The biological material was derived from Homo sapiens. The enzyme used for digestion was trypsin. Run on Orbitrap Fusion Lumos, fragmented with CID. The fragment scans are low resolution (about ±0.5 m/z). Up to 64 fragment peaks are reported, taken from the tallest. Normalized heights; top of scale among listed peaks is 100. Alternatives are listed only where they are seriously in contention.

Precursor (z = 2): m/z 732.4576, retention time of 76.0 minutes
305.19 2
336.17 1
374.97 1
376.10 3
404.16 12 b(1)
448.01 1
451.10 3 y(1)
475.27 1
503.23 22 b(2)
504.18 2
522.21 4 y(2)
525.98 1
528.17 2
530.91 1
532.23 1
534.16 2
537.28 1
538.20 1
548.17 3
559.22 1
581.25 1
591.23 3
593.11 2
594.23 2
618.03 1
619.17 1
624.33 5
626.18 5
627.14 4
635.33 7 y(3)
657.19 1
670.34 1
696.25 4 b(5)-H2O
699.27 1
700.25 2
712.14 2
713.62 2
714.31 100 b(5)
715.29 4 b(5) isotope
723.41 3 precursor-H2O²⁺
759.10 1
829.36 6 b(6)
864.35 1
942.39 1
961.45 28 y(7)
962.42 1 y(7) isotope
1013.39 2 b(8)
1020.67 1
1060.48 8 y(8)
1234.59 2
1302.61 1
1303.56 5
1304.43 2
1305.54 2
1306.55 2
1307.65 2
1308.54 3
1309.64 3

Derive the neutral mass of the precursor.
Result 1462.901 Da; calc: (m/z − 1.00728) × 2.

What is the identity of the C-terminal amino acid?
It is lysine (K).

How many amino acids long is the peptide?
Peptide length = 9 residues.

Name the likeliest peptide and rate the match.
[+304.2071]-VVPGGDLAK[+304.2071]
ID confidence: very high

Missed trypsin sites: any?
Missed cleavages: none.

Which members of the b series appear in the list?
b1, b2, b5, b6 and b8.

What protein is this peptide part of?
Tubulin alpha-1A chain (TUBA1A, Q71U36), residues 362 to 370; number of other genes with the same peptide: 6.

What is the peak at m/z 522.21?
What appears at m/z 522.21 is y(2), namely the last 2 residues (AK), charge 1+.